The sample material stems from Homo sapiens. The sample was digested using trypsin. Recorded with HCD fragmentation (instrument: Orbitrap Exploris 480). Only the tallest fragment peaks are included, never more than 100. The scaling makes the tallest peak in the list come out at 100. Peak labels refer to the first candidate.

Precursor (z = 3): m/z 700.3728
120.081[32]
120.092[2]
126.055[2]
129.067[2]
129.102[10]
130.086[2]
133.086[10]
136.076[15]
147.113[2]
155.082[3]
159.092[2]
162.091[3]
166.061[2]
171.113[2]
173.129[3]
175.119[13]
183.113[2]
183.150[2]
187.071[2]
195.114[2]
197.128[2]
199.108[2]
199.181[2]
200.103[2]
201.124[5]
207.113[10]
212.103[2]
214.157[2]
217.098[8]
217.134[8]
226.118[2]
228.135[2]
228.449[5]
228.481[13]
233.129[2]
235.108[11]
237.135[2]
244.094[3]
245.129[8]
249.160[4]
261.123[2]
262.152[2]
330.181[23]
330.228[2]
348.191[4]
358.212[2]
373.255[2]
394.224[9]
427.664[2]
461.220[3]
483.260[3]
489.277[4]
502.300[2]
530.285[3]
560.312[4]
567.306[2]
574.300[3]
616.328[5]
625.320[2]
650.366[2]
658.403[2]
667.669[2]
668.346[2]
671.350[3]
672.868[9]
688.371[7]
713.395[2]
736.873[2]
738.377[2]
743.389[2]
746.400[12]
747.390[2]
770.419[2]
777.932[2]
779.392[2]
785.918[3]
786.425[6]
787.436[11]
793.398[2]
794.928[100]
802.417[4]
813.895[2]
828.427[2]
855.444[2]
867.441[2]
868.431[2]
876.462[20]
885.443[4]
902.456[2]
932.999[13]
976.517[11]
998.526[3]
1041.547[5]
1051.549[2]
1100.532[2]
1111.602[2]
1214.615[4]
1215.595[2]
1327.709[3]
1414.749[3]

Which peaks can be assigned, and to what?
y(1) +R (175.119); y(3) +VV (373.255); y(4) +E (502.300); y(5) +R (658.403); y(6) +E (787.436); y(6)²⁺ (394.224); y(7) +D (902.456); y(10)²⁺ +CLL (616.328); y(11)²⁺ +L (672.868); y(12)²⁺ +F (746.400); y(13)²⁺ +P (794.928); y(14)²⁺ +Y (876.462); y(15)²⁺ +L (932.999); y(16)²⁺ +S (976.517); b(2) +FS (235.108); b(3) +L (348.191); y(6)-NH3 (770.419); y(7)-NH3 (885.443); y(8)-NH3 (998.526); y(9)-NH3 (1111.602); y(10)-NH3 (1214.615); y(11)-NH3 (1327.709); y(13)-H2O²⁺ (785.918); y(13)-NH3²⁺ (786.425); b(2)-H2O (217.098); b(3)-H2O (330.181); a(2) (207.113); int. SL-CO (173.129); int. SL-H2O (183.113); int. SL (201.124); int. PF-CO (217.134); int. YP-CO (233.129); int. PF (245.129); int. YP (261.123); int. PFL (358.212); int. PFLC (461.220); imm. F (120.081); imm. Y (136.076)

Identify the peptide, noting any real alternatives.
{"FSLYPFLCLLDEREVVR": "secure"}